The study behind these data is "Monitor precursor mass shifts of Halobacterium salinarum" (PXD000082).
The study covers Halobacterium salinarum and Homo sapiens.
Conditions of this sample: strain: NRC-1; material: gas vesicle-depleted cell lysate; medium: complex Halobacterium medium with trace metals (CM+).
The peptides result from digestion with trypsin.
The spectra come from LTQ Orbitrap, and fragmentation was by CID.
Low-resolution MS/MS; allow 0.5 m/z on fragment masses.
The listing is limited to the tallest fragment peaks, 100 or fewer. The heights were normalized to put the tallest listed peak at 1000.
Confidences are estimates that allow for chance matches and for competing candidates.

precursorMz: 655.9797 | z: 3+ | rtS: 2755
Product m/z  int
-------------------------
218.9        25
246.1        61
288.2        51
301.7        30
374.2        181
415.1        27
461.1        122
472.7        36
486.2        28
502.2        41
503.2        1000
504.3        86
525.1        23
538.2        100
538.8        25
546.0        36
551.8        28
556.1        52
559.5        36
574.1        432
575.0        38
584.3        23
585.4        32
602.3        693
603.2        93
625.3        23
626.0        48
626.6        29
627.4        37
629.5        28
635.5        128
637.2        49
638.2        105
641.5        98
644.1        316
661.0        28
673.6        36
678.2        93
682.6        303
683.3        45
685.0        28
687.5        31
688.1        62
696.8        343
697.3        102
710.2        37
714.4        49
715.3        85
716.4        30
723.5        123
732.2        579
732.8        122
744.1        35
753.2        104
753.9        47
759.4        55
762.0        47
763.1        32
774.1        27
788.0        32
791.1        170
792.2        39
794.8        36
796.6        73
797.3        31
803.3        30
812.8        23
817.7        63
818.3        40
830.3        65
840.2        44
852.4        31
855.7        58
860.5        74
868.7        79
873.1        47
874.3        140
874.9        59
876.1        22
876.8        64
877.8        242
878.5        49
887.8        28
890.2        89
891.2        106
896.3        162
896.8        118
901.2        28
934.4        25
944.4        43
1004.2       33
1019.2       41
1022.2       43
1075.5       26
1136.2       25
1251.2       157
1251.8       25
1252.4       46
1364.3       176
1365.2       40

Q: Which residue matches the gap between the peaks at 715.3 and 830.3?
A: The peaks are 115.0 apart, matching aspartate (D) with residue mass 115.0.

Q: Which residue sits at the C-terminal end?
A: Arginine, i.e. R.

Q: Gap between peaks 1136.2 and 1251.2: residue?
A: The gap comes to 115.0. The residue that fits is aspartate (D), residue mass 115.0.

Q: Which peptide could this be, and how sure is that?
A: SMLEISTEMNDLVEQAR 0.99

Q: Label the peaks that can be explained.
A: b2 = 218.9 | y2 = 246.1 | y3 = 374.2 | b4 = 461.1 | y8^2 = 472.7 | y4 = 503.2 | y4 M+1 = 504.3 | y9^2 = 538.2 | b5-H2O = 556.1 | b5 = 574.1 | b5 M+1 = 575.0 | y5 = 602.3 | y5 M+1 = 603.2 | y11-H2O^2 or b6-NH3 = 644.1 | b12^2 = 682.6 | y12^2 = 696.8 | y6 = 715.3 | y6 M+1 = 716.4 | b13-H2O^2 = 723.5 | b13^2 = 732.2 | y13^2 = 753.2 | y14^2 = 817.7 | y7 = 830.3 | y15^2 = 874.3 | b8 = 891.2 | b16^2 = 896.3 | y8 = 944.4 | b9 = 1022.2 | y9 = 1075.5 | b10 = 1136.2 | b11 = 1251.2 | b12 = 1364.3 | b12 M+1 = 1365.2

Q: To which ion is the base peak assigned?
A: At m/z 503.2 the ion is y4, which denotes the last 4 residues (EQAR), charge 1+.

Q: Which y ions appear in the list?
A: y2, y3, y4, y5, y6, y7, y8, y9, y12, y13, y14 and y15.